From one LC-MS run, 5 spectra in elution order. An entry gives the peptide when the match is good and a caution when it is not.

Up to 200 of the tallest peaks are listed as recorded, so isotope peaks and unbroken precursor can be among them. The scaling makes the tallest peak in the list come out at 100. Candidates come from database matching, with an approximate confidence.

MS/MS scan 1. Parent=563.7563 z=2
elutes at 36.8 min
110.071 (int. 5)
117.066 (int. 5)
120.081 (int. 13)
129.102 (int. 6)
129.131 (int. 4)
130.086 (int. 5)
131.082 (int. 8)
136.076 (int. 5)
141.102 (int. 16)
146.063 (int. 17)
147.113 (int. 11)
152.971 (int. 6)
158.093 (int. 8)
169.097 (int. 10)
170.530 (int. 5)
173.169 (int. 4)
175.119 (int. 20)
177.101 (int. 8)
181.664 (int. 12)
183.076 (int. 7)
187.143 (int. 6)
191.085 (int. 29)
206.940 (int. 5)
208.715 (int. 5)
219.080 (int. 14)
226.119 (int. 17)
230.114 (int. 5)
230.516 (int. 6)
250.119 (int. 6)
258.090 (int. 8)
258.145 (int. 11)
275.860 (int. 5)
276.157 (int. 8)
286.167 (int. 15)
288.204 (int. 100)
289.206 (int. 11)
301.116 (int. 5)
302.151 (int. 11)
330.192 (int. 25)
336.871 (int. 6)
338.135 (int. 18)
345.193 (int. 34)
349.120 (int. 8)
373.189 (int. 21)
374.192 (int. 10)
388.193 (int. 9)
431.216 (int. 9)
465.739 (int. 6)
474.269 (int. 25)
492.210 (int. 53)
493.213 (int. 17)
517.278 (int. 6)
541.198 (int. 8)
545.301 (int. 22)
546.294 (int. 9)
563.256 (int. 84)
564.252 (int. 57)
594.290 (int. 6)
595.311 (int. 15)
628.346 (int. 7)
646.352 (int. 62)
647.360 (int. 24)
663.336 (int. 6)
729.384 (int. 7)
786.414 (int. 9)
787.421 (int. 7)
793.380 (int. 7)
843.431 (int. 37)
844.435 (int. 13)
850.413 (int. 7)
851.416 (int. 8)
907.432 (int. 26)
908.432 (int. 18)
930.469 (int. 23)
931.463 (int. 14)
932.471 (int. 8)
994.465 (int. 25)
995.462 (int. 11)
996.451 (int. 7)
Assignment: no peptide assigned
Some peaks fit a peptide that may have been co-isolated: MSGGM(+15.99)TAADLR/2 at m/z 563.26, with 175.119 [y1]; 219.080 [b2]; 288.204 [y2]; 474.269 [y4]; 545.301 [y5]; 646.352 [y6]; 850.413 [y8]; 907.432 [y9]; 994.465 [y10]

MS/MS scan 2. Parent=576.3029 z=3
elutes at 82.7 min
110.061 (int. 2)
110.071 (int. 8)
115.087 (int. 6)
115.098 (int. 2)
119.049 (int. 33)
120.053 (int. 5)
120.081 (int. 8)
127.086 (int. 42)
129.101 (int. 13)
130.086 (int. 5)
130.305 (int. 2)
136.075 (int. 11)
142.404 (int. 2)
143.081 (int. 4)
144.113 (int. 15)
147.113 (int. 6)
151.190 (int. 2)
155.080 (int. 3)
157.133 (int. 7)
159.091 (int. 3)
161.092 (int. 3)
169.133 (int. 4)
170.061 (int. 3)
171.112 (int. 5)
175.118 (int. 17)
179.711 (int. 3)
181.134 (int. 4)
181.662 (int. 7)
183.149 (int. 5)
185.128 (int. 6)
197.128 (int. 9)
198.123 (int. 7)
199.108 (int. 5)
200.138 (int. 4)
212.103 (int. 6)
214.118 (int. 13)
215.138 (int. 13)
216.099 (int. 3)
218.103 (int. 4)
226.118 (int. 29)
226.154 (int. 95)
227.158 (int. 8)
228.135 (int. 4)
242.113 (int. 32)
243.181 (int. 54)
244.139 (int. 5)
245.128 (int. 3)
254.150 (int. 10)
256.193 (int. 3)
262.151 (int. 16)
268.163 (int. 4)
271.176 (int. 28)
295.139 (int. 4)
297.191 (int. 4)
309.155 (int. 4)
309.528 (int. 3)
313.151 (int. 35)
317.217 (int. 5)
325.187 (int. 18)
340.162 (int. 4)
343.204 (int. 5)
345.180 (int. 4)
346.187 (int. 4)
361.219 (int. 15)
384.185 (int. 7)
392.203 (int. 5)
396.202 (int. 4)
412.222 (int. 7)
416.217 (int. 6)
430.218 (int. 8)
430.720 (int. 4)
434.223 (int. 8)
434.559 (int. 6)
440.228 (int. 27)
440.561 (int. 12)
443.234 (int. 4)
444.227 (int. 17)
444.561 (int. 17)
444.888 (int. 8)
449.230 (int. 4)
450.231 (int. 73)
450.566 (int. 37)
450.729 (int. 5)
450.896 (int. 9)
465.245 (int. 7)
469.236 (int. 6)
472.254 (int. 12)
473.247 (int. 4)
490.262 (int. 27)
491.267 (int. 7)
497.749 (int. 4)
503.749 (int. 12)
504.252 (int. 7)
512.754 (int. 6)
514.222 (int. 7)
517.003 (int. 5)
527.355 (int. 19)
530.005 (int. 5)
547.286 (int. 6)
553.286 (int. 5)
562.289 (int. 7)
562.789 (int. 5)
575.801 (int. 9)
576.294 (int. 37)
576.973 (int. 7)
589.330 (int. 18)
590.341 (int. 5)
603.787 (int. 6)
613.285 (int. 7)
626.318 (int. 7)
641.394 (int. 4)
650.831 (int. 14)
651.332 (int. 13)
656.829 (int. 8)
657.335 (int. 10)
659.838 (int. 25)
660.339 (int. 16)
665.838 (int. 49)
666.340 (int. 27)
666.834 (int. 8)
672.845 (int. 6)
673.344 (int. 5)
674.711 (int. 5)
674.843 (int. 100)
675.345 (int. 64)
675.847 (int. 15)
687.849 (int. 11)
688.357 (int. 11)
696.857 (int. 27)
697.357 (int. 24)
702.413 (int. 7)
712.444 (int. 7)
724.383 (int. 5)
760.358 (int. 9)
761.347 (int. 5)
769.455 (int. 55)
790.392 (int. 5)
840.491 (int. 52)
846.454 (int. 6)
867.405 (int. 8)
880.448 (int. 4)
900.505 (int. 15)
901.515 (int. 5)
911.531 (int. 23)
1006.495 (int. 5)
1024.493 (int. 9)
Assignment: no confident match

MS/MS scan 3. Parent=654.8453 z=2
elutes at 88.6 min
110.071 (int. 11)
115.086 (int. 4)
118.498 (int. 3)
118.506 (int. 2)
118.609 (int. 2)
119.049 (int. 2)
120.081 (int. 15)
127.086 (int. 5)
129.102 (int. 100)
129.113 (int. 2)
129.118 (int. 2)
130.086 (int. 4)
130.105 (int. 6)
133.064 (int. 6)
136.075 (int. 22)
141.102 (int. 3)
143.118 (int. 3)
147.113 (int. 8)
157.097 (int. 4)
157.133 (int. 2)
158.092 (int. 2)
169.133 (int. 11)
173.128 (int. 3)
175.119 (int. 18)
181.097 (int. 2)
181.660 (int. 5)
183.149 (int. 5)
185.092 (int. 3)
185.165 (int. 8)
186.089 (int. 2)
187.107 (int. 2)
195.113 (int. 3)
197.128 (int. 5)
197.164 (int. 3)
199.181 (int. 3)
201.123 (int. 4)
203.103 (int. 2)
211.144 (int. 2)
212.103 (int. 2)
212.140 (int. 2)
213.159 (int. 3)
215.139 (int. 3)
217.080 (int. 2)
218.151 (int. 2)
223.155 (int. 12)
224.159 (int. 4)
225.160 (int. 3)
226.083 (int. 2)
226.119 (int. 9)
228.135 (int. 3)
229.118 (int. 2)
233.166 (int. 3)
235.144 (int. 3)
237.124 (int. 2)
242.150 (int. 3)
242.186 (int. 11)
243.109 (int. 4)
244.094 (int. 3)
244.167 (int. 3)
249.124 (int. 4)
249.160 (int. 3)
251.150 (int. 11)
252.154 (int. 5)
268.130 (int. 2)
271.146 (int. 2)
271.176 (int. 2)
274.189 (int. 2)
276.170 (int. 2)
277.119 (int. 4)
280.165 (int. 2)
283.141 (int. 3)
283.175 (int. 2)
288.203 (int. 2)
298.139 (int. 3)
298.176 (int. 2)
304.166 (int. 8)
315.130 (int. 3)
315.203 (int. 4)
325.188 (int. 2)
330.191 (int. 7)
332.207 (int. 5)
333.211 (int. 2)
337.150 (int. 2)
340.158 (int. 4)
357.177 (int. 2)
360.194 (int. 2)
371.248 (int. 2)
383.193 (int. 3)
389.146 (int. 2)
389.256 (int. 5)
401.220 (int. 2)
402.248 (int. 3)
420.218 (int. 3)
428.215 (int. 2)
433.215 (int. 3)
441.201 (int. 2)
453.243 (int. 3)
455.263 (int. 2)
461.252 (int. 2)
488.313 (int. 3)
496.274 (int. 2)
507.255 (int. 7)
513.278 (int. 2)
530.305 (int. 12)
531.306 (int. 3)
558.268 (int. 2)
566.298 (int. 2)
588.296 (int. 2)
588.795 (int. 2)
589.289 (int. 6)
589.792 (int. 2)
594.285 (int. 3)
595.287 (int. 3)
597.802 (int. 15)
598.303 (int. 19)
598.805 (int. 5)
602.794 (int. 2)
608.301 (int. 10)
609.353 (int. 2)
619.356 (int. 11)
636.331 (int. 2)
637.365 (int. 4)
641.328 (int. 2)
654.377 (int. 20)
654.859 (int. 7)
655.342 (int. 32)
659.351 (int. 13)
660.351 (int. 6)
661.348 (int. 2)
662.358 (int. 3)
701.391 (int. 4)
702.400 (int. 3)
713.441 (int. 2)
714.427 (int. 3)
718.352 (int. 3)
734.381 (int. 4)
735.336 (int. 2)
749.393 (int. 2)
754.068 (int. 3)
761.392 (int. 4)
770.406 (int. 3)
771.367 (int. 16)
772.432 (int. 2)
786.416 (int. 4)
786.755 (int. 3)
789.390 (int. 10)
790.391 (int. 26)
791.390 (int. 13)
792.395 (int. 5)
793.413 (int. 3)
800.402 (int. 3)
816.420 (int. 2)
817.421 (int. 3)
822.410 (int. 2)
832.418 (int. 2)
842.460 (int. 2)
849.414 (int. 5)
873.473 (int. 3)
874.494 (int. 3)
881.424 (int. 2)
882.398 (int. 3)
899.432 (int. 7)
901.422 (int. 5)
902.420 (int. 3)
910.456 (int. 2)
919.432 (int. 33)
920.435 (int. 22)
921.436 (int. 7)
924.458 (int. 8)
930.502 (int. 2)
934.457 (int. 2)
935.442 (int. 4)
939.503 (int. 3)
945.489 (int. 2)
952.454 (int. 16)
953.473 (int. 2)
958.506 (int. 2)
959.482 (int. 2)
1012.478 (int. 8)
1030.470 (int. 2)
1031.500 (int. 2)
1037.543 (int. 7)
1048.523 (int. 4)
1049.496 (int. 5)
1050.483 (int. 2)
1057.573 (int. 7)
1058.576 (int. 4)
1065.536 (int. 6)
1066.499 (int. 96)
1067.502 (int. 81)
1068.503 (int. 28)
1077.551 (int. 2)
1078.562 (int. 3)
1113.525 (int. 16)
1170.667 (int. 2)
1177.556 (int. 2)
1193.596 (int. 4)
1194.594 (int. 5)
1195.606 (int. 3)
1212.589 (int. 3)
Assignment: IKFEMEQNLR as its M+1 isotope
Probability: 0.90
Chemical formula: C57H94N16O17S
Theoretical neutral mass: 1306.6704 Da
Fragment assignments: 120.081 [imm(F)]; 129.113 [imm(R)]; 158.092 [y1-17]; 175.119 [y1]; 242.186 [b2]; 271.176 [y2-17]; 288.203 [y2]; 371.248 [b3-18]; 389.256 [b3]; 402.248 [y3]; 513.278 [y4-17]; 530.305 [y4]; 531.306 [y4 13C]; 589.289 [y9-17^2]; 589.792 [y9-17^2 13C]; 597.802 [y9^2]; 598.303 [y9^2 13C]; 598.805 [y9^2 13C2]; 659.351 [y5]; 660.351 [y5 13C]; 790.391 [y6]; 791.390 [y6 13C]; 792.395 [y6 13C2]; 901.422 [y7-18]; 902.420 [y7-18 13C]; 919.432 [y7]; 920.435 [y7 13C]; 921.436 [y7 13C2]; 1066.499 [y8]; 1067.502 [y8 13C]; 1068.503 [y8 13C2]; 1177.556 [y9-17]; 1194.594 [y9]; 1195.606 [y9 13C]
Apparently also in the isolation window: FERPSTAYLQYTSGSTR/3 at m/z 655.32, with 277.119 [b2]; 420.218 [y4]; 507.255 [y5]; 608.301 [y6]; 718.352 [b6]; 771.367 [y7]; 789.390 [b7]; 952.454 [b8]; 1065.536 [b9]; 1193.596 [b10]

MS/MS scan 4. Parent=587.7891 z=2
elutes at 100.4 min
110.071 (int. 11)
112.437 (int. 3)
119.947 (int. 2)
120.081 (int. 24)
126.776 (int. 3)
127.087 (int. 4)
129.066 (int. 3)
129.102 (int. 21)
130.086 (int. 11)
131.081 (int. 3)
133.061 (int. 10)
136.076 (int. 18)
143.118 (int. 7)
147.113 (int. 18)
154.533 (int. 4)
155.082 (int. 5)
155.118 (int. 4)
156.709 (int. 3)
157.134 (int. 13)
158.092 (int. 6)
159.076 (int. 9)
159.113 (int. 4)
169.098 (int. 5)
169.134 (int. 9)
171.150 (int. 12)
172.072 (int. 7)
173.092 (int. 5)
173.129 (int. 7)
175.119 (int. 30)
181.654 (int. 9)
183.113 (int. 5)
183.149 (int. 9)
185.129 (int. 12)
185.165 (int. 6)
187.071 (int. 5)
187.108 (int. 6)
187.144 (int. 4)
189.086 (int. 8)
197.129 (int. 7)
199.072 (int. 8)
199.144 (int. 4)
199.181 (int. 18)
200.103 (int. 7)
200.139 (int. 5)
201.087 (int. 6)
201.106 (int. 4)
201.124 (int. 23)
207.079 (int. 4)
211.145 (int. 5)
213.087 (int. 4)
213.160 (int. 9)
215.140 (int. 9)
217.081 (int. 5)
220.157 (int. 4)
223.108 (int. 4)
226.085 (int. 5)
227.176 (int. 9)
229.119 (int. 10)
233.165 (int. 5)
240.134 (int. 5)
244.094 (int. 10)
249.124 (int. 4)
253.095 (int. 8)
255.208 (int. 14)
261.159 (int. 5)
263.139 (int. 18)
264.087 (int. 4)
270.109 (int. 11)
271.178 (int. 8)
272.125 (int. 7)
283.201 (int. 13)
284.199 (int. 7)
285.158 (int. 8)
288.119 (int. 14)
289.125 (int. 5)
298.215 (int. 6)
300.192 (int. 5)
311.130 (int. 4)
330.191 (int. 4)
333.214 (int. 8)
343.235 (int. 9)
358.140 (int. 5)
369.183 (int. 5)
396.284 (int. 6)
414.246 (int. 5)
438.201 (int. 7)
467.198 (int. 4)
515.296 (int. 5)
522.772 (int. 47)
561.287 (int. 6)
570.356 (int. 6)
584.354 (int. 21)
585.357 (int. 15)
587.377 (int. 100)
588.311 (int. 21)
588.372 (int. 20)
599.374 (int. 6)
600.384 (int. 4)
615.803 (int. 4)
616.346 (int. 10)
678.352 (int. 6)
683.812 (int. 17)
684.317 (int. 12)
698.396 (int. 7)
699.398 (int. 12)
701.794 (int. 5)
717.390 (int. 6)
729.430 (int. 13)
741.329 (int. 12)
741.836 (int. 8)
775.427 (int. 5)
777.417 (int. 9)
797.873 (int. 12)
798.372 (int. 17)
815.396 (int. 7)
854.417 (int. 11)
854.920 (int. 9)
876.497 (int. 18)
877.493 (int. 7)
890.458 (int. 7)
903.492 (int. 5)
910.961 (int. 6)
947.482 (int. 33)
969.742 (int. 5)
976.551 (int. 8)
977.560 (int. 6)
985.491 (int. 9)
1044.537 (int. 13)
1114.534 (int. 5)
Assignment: unassigned

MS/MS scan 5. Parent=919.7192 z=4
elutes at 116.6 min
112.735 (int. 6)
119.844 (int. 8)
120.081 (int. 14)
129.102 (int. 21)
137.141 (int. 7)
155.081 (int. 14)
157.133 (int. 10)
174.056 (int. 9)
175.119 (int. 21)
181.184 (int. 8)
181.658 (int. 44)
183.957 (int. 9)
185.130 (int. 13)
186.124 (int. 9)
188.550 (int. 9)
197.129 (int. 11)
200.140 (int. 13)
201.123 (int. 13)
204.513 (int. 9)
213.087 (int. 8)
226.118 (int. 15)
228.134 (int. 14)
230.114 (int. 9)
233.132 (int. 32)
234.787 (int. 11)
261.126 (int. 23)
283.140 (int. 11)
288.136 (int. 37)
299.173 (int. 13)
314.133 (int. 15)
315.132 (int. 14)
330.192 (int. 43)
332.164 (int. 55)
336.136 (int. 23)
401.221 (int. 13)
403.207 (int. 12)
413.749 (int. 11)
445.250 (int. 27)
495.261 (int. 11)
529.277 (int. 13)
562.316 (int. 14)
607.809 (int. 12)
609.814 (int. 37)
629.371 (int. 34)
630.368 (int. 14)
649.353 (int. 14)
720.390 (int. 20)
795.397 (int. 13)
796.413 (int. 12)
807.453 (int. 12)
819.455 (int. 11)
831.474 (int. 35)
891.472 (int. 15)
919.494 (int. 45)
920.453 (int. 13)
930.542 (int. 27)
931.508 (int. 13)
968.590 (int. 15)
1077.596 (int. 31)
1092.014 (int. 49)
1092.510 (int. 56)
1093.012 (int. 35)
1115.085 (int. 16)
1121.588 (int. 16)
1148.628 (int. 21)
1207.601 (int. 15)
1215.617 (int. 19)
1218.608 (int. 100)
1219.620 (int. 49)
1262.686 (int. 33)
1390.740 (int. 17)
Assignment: none found
Some peaks fit a peptide that may have been co-isolated: MFGIQNAFVSVLAQGTR/2 at m/z 919.98, with 175.119 [y1]; 336.136 [b3]; 831.474 [y8]; 930.542 [y9]; 1262.686 [y12]; 1390.740 [y13]

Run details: Species: Mycobacterium tuberculosis H37Rv. Proteolysis was carried out with trypsin. Instrument = Orbitrap Eclipse.